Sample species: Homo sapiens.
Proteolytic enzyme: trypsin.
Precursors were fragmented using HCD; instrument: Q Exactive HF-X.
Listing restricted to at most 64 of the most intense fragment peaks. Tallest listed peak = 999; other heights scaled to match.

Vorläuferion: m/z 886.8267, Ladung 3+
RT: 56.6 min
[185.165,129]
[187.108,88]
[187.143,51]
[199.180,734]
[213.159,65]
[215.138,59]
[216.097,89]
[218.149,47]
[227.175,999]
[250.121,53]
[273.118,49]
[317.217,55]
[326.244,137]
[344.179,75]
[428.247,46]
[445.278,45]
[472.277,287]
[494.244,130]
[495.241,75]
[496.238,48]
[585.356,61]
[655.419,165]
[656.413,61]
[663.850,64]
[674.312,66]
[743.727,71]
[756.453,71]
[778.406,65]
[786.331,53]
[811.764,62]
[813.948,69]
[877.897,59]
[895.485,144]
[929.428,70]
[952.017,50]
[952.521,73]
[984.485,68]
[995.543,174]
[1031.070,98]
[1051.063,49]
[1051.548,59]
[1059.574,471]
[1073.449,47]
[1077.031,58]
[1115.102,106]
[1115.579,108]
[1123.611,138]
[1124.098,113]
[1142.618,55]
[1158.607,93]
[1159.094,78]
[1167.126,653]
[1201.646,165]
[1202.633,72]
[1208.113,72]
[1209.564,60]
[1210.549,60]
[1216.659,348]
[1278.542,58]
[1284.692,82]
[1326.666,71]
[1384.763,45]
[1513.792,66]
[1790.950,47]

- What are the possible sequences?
  LLVSQGASIYIENKEEKTPLQVAK (0.99)

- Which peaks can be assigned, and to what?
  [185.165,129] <internal LV-CO>
[187.108,88] <internal VS>
[187.143,51] <n/a>
[199.180,734] <a(2)>
[213.159,65] <internal LV>
[215.138,59] <n/a>
[216.097,89] <internal SQ>
[218.149,47] <y(2)>
[227.175,999] <b(2)>
[250.121,53] <n/a>
[273.118,49] <internal SQG>
[317.217,55] <y(3)>
[326.244,137] <b(3)>
[344.179,75] <n/a>
[428.247,46] <y(4)-NH3>
[445.278,45] <y(4)>
[472.277,287] <n/a>
[494.244,130] <n/a>
[495.241,75] <n/a>
[496.238,48] <n/a>
[585.356,61] <n/a>
[655.419,165] <y(6)>
[656.413,61] <n/a>
[663.850,64] <n/a>
[674.312,66] <n/a>
[743.727,71] <n/a>
[756.453,71] <y(7)>
[778.406,65] <n/a>
[786.331,53] <n/a>
[811.764,62] <n/a>
[813.948,69] <y(14) 2+>
[877.897,59] <n/a>
[895.485,144] <y(15) 2+>
[929.428,70] <n/a>
[952.017,50] <b(17) 2+>
[952.521,73] <b(17) 2+ isotope>
[984.485,68] <n/a>
[995.543,174] <y(17) 2+>
[1031.070,98] <y(18) 2+>
[1051.063,49] <b(19) 2+>
[1051.548,59] <n/a>
[1059.574,471] <y(19) 2+>
[1073.449,47] <n/a>
[1077.031,58] <n/a>
[1115.102,106] <y(20)-NH3 2+>
[1115.579,108] <n/a>
[1123.611,138] <y(20) 2+>
[1124.098,113] <n/a>
[1142.618,55] <n/a>
[1158.607,93] <y(21)-NH3 2+>
[1159.094,78] <n/a>
[1167.126,653] <y(21) 2+>
[1201.646,165] <n/a>
[1202.633,72] <n/a>
[1208.113,72] <n/a>
[1209.564,60] <n/a>
[1210.549,60] <n/a>
[1216.659,348] <y(22) 2+>
[1278.542,58] <n/a>
[1284.692,82] <n/a>
[1326.666,71] <n/a>
[1384.763,45] <y(12)>
[1513.792,66] <y(13)>
[1790.950,47] <n/a>